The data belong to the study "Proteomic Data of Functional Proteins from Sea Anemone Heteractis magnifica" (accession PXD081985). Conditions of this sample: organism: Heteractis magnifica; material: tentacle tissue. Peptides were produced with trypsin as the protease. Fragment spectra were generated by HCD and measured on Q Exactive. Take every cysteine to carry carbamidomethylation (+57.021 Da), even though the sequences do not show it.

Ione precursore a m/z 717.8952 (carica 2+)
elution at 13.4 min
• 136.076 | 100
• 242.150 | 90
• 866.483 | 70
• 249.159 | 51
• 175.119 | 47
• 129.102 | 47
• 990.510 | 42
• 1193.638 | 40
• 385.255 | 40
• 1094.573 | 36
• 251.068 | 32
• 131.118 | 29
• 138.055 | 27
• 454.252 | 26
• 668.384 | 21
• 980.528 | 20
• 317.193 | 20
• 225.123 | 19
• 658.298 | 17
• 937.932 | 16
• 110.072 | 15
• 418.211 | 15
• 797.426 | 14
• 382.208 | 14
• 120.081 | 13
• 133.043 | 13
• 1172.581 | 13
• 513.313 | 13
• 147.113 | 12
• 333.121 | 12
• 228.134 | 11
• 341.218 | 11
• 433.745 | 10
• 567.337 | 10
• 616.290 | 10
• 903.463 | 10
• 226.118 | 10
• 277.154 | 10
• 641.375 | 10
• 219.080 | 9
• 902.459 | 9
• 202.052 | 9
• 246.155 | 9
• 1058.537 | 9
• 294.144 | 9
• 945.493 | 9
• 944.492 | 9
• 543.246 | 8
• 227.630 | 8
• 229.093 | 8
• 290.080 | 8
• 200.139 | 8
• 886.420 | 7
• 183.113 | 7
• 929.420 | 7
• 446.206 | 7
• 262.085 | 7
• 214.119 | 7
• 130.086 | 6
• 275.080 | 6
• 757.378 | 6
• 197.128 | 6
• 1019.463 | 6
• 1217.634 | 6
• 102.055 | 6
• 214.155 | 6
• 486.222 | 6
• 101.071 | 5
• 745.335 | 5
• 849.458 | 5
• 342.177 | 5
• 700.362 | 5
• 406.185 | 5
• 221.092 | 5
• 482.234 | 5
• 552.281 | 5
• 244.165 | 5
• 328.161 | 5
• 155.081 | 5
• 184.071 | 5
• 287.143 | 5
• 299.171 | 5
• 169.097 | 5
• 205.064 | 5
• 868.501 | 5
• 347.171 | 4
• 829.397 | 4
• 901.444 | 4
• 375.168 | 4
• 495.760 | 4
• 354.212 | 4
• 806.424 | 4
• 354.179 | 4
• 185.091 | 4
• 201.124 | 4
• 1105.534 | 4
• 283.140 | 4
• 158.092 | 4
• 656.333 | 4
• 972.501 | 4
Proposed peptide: IQVNNPQQQPLR
Estimated confidence: 0.99
Not ruled out: n/a
Chemical formula: C61H103N21O19
Mass error: +1.3 ppm
Share of listed intensity explained: 33%
Bond coverage: 8 of 11
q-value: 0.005
Neutral mass: 1433.776 Da
Stretches of unproven order: I1-Q2, P6-Q7, P10-L11
Identified fragments:
101.071: Q immonium
158.092: y1-NH3
175.119: y1
214.155: a2
225.123: b2-NH3
242.150: b2
328.161: int VNN
341.218: b3
342.177: int QVN
354.179: int PQQ
385.255: y3
433.745: y7 2+
482.234: int PQQQ
513.313: y4
552.281: b5-NH3
641.375: y5
849.458: y7-NH3
866.483: y7
980.528: y8
1094.573: y9
1193.638: y10